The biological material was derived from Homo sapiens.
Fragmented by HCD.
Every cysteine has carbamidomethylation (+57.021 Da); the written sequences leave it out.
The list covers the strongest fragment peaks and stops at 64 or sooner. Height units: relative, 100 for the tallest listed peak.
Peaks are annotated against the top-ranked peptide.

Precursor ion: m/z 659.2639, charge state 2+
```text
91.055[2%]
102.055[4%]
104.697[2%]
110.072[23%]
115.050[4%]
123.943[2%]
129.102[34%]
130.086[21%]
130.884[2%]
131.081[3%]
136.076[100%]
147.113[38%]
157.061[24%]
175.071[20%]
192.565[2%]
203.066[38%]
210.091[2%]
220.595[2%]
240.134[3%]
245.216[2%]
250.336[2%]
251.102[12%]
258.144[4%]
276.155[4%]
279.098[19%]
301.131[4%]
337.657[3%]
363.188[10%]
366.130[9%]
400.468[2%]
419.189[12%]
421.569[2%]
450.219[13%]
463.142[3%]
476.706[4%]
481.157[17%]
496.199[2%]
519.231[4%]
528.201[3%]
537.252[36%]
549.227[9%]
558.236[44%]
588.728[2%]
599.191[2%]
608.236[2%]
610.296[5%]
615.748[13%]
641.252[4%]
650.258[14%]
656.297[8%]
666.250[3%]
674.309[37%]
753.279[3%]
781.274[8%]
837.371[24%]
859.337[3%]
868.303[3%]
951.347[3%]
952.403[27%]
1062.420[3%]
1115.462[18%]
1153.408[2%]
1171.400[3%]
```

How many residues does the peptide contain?
The peptide is 11 residues long.

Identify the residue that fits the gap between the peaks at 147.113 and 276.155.
Between the peaks lies a gap of 129.042, matching glutamate (E), for which the residue mass is 129.043.

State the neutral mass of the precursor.
1316.513 Da; that is (m/z − 1.00728) times 2.

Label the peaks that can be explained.
136.08  immonium Y
558.24  y9++
203.07  b2
147.11  y1
674.31  y6
537.25  y5
129.10  y1-H2O
952.40  y8
837.37  y7
110.07  immonium H
130.09  y1-NH3
175.07  a2
279.10  int DY
1115.46  y9
481.16  b4
650.26  prec-H2O++
615.75  y10++
450.22  y4
419.19  y7++
251.10  int DY-CO
363.19  y3
549.23  y9-H2O++
366.13  b3
781.27  b6
656.30  y6-H2O
258.14  y2-H2O
476.71  y8++
276.16  y2
102.06  immonium E
301.13  int YH
337.66  y6++
1171.40  b10
868.30  b7
753.28  a6
463.14  b4-H2O
1153.41  b10-H2O

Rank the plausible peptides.
- SDYDYHSSSEK	high, 99%

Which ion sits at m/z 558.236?
The annotation at m/z 558.236 is y9++, which stands for the last 9 residues (YDYHSSSEK), charge 2+.

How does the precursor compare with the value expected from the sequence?
The calculated value is m/z 659.2651, and the resulting error is -1.9 ppm.

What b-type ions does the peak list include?
b2, b3, b4, b6, b7 and b10.

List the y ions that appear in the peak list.
y1, y2, y3, y4, y5, y6, y7, y8, y9 and y10.